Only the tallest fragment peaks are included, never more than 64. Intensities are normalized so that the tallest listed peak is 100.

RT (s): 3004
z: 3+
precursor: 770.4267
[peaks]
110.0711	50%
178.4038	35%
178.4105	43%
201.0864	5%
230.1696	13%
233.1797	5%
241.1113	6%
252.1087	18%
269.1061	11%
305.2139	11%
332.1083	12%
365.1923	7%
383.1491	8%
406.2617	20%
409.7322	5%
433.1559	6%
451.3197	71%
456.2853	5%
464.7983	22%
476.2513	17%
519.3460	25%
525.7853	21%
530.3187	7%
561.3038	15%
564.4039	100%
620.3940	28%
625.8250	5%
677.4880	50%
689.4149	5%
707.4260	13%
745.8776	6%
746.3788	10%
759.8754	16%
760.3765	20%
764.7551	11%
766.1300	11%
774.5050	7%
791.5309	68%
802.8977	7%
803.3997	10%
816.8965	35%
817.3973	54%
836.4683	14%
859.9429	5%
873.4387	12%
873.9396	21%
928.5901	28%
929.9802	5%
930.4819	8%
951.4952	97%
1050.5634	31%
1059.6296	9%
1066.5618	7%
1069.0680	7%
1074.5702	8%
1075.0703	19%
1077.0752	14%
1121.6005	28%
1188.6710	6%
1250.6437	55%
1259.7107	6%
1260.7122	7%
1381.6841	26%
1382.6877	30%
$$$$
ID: (tmtpro)-TITSEDVAEMHNILK(tmtpro)
Probability correct: 0.99
Competing matches: none close
Molecular formula: C88[13C]14H171N21[15N]4O32S | Bond coverage: 14 of 14 | From protein: Phosphatidylinositol 5-phosphate 4-kinase type-2 alpha (PIP4K2A, P48426) | Stretches of unproven order: none
Peaks accounted for: 110.0711 is imm H, 201.0864 is int. AE, 241.1113 is int. MH-CO, 252.1087 is int. HN, 269.1061 is int. MH, 305.2139 is whole tag, 332.1083 is int. SED, 365.1923 is int. HNI, 383.1491 is int. MHN, 406.2617 is b1, 433.1559 is int. TSED, 451.3197 is y1, 456.2853 is y5-NH3²⁺, 464.7983 is y5²⁺, 519.3460 is b2, 530.3187 is y6²⁺, 564.4039 is y2, 620.3940 is b3, 677.4880 is y3, 689.4149 is b4-H2O, 707.4260 is b4, 759.8754 is b11²⁺, 760.3765 is b11²⁺ 13C, 764.7551 is precursor-NH3³⁺, 774.5050 is y4-NH3, 791.5309 is y4, 816.8965 is b12²⁺, 817.3973 is b12²⁺ 13C, 836.4683 is b5, 873.4387 is b13²⁺, 873.9396 is b13²⁺ 13C, 928.5901 is y5, 929.9802 is b14²⁺, 930.4819 is b14²⁺ 13C, 951.4952 is b6, 1050.5634 is b7, 1059.6296 is y6, 1121.6005 is b8, 1188.6710 is y7, 1250.6437 is b9, 1259.7107 is y8, 1260.7122 is y8 13C, 1381.6841 is b10, 1382.6877 is b10 13C

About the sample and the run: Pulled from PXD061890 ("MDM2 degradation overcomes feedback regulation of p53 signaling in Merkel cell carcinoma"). Sample from Homo sapiens. The protein sample was treated with trypsin for digestion. Fragmentation was carried out by HCD, with Orbitrap Fusion Lumos as the instrument.